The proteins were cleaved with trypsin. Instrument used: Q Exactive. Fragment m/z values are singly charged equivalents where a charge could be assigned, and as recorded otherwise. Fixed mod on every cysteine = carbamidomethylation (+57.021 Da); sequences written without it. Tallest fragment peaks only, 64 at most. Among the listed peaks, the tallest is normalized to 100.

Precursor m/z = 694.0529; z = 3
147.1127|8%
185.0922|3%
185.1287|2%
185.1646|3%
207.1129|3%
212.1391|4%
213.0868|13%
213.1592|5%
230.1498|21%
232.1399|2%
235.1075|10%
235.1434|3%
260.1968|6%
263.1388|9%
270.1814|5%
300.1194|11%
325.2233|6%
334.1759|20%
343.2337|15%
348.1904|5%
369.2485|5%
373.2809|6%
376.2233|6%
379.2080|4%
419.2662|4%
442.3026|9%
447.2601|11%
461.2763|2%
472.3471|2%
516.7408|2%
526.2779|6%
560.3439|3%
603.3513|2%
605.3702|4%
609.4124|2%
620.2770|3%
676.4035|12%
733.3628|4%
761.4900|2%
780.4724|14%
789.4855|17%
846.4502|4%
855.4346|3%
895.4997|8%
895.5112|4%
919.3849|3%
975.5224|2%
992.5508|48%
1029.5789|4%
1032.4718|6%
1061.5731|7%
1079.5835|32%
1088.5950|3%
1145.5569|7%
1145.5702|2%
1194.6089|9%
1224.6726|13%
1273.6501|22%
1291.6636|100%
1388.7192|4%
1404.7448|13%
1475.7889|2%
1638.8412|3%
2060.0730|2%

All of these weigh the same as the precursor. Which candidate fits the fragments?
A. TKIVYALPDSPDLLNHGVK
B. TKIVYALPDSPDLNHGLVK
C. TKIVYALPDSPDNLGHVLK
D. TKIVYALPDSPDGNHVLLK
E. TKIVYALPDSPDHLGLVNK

Answer: D
A count of matched b and y ions gives 17 for A, 17 for B, 18 for C, 21 for D and 17 for E.

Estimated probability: 0.99
Assignments: y1 = 147.1127 | internal SP = 185.0922 | internal AL = 185.1287 | internal IV-CO = 185.1646 | internal YA-CO = 207.1129 | b2-H2O = 212.1391 | internal PD = 213.0868 | internal IV = 213.1592 | b2 = 230.1498 | internal YA = 235.1075 | internal VY-CO = 235.1434 | y2 = 260.1968 | internal VY = 263.1388 | internal PDS = 300.1194 | b3-H2O = 325.2233 | internal VYA = 334.1759 | b3 = 343.2337 | internal YAL = 348.1904 | y3 = 373.2809 | internal IVY = 376.2233 | b4 = 442.3026 | internal IVYA = 447.2601 | y4 = 472.3471 | b5 = 605.3702 | y5 = 609.4124 | internal PDGNHV = 620.2770 | b6 = 676.4035 | a7 = 761.4900 | y7 = 780.4724 | b7 = 789.4855 | y8 = 895.4997 | y9-NH3 = 975.5224 | y9 = 992.5508 | y10-H2O = 1061.5731 | y10 = 1079.5835 | b10 = 1088.5950 | y11 = 1194.6089 | y12-H2O = 1273.6501 | y12 = 1291.6636 | y13 = 1404.7448 | y14 = 1475.7889 | y15 = 1638.8412